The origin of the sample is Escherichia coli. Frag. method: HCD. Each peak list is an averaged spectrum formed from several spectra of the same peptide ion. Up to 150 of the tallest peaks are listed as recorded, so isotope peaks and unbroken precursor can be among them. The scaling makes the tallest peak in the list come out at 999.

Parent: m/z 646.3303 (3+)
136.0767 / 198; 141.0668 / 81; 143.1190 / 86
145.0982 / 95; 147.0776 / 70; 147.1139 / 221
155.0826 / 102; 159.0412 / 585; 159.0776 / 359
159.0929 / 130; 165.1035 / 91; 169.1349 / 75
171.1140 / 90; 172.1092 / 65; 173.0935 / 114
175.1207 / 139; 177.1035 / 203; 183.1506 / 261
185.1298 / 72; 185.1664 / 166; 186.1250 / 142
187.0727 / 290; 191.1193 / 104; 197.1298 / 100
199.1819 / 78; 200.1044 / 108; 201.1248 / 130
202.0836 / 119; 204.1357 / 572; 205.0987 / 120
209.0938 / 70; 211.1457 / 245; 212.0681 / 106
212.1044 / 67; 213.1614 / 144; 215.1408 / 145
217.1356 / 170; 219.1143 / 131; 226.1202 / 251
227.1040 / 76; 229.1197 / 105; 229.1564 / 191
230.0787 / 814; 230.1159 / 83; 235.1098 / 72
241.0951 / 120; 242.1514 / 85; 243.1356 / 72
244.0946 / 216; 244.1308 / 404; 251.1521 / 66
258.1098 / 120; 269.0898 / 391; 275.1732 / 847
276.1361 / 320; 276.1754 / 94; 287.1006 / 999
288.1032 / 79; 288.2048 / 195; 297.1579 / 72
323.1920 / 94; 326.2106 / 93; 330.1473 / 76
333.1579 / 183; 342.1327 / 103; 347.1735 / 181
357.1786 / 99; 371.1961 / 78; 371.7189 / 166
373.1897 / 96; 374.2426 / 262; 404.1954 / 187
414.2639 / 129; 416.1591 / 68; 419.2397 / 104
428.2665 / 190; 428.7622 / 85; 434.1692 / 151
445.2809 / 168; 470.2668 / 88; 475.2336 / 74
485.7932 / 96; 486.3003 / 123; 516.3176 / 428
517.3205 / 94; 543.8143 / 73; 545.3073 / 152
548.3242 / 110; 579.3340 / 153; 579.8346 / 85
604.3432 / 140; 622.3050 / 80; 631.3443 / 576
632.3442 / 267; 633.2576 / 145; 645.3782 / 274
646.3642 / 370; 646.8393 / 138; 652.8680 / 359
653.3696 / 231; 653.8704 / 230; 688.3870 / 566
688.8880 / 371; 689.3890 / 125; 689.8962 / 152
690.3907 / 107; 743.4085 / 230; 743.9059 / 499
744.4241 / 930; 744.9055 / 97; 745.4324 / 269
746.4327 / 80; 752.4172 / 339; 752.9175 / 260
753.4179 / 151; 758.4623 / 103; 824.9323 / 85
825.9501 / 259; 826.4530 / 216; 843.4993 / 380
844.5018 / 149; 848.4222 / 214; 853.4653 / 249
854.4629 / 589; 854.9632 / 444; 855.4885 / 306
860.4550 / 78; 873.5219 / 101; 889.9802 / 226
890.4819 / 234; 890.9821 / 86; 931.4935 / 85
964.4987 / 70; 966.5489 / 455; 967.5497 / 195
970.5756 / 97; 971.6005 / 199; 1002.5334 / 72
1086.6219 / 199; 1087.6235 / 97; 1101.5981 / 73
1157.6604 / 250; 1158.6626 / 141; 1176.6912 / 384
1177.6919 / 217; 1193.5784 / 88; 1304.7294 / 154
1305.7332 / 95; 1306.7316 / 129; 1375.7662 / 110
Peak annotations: 287.1006 b3; 744.4241 y8; 275.1732 y3; 230.0787 b2; 854.4629 y17^2; 159.0412 b1; 631.3443 y7; 204.1357 y2; 688.3870 y14^2; 743.9059 y15-NH3^2; 854.9632 y17^2 13C; 516.3176 y6; 244.1308 internal DK; 269.0898 b3-H2O; 843.4993 y9; 688.8880 y14^2 13C; 652.8680 y13^2; 159.0776 internal AD-CO; 752.4172 y15^2; 276.1361 internal FQ; 187.0727 internal AD; 745.4324 y8 13C; 632.3442 y7 13C; 374.2426 y4; 752.9175 y15^2 13C; 825.9501 y16^2; 1157.6604 y12; 890.4819 y18^2 13C; 653.3696 y13^2 13C; 653.8704 y13^2 13C2; 743.4085 y15-H2O^2; 889.9802 y18^2; 147.1139 y1; 826.4530 y16^2 13C; 177.1035 internal GF-CO; 1086.6219 y11; 971.6005 y10; 404.1954 internal AGFQ; 333.1579 internal GFQ; 347.1735 internal FQA; 445.2809 y5; 185.1664 internal VL-CO; 1304.7294 y13; 579.3340 y12^2; 689.8962 y14^2 13C3; 434.1692 b4; 753.4179 y15^2 13C2; 844.5018 y9 13C; 213.1614 internal VL; 186.1250 y2-H2O; 1158.6626 y12 13C; 219.1143 internal AF; 201.1248 internal LD-CO; 1306.7316 y13 13C2; 689.3890 y14^2 13C2; 486.3003 y10^2; 205.0987 internal GF; 258.1098 internal DAA; 202.0836 a2; 1375.7662 y14; 200.1044 internal QA; 212.0681 b2-H2O; 229.1197 internal LD; 191.1193 internal AF-CO; 357.1786 internal DAAV; 1087.6235 y11 13C; 1305.7332 y13 13C; 276.1754 y3 13C; 517.3205 y6 13C; 171.1140 internal AV; 143.1190 internal AV-CO; 890.9821 y18^2 13C2; 242.1514 internal AAV; 579.8346 y12^2 13C; 746.4327 y8 13C2; 288.1032 b3 13C; 371.1961 internal LDAA; 543.8143 y11^2; 416.1591 b4-H2O; 172.1092 internal QA-CO
Assignment: [Carbamyl]-DAGFQAFADKVLDAAVAGK
Certainty: 99%
Alternatives: none close
Calculated mass: 1935.9690 Da
Explained intensity: 67%
Source protein: Elongation factor Ts (tsf, P0A6P1)
Position in protein: 86-104
Taxon: Escherichia coli
Order not fixed by the main ion series: none